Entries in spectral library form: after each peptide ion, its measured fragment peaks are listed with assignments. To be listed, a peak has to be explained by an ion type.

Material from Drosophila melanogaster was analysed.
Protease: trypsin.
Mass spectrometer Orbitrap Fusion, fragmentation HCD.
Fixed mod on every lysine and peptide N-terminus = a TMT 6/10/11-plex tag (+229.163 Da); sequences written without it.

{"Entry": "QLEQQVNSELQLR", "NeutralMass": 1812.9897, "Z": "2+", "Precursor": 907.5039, "msms": [[158.092,13,"y1-NH3"],[175.119,42,"y1"],[230.170,100,"cleaved tag"],[242.150,9,"int(LQ)"],[288.203,8,"y2"],[330.233,37,"a1"],[358.228,84,"b1"],[443.317,13,"a2"],[471.312,34,"b2"],[529.345,30,"y4"],[572.360,12,"a3"],[600.355,42,"b3"],[700.419,10,"a4"],[728.414,34,"b4"],[745.420,8,"y6"],[828.478,9,"a5"],[842.436,8,"y7-NH3"],[856.472,45,"b5"],[859.463,15,"y7"],[898.990,24,"precursor-NH3^2+"],[955.540,25,"b6"],[958.531,16,"y8"],[1069.581,12,"b7"],[1086.588,15,"y9"],[1197.625,9,"y10-NH3"],[1214.647,29,"y10"],[1285.657,13,"b9"],[1343.689,24,"y11"],[1456.773,28,"y12"]]}
Confidence: confident, 99%

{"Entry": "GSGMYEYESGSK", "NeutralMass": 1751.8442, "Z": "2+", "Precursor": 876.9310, "msms": [[136.076,5,"Y immonium"],[230.170,100,"cleaved tag"],[259.197,7,"a1"],[287.192,17,"b1"],[293.113,6,"int(YE)"],[346.229,14,"a2"],[374.224,16,"b2"],[376.276,24,"y1"],[403.251,6,"a3"],[431.245,28,"b3"],[463.308,15,"y2"],[520.330,24,"y3"],[534.291,32,"a4"],[562.286,42,"b4"],[607.362,46,"y4"],[697.355,20,"a5"],[718.395,5,"y5-H2O"],[725.350,28,"b5"],[736.405,21,"y5"],[826.398,19,"a6"],[854.393,56,"b6"],[867.926,7,"precursor-H2O^2+"],[899.469,26,"y6"],[989.462,10,"a7"],[1017.457,18,"b7"],[1028.512,12,"y7"],[1118.505,7,"a8"],[1146.499,20,"b8"],[1191.575,8,"y8"],[1233.532,6,"b9"],[1290.554,4,"b10"]]}
Confidence: confident, 99%

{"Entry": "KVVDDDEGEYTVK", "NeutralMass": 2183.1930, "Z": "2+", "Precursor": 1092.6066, "msms": [[136.076,5,"Y immonium"],[230.170,100,"cleaved tag"],[376.275,68,"y1"],[475.343,22,"y2"],[559.432,19,"a1"],[576.391,22,"y3"],[587.427,60,"b1"],[658.501,16,"a2"],[686.495,27,"b2"],[723.379,11,"b9^2+"],[723.880,15,"b9^2+ 13C"],[739.454,18,"y4"],[785.563,18,"b3"],[900.591,46,"b4"],[925.518,14,"y6"],[1015.616,27,"b5"],[1054.559,16,"y7"],[1084.096,13,"precursor-NH3^2+"],[1130.644,30,"b6"],[1169.587,11,"y8"],[1170.589,12,"y8 13C"],[1259.684,9,"b7"],[1284.613,10,"y9"],[1285.615,13,"y9 13C"],[1399.640,5,"y10"],[1400.640,7,"y10 13C"],[1417.753,6,"a9"],[1418.757,7,"a9 13C"],[1445.751,12,"b9"],[1498.705,6,"y11"]]}
Confidence: confident, 99%

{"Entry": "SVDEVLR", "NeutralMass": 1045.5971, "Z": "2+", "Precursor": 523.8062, "msms": [[158.093,12,"y1-NH3"],[175.119,68,"y1"],[230.170,24,"cleaved tag"],[245.077,4,"int(DE)"],[271.177,19,"y2-NH3"],[288.203,6,"y2"],[317.202,12,"b1"],[344.145,6,"int(VDE)"],[370.245,3,"y3-NH3"],[387.272,21,"y3"],[416.271,9,"b2"],[498.304,3,"y4-H2O"],[514.802,7,"precursor-H2O^2+"],[516.315,55,"y4"],[531.298,66,"b3"],[631.342,8,"y5"],[632.346,16,"a4"],[660.341,100,"b4"],[730.411,8,"y6"],[731.415,17,"a5"],[759.410,58,"b5"],[844.499,3,"a6"],[872.495,11,"b6"]]}
Confidence: confident, 99%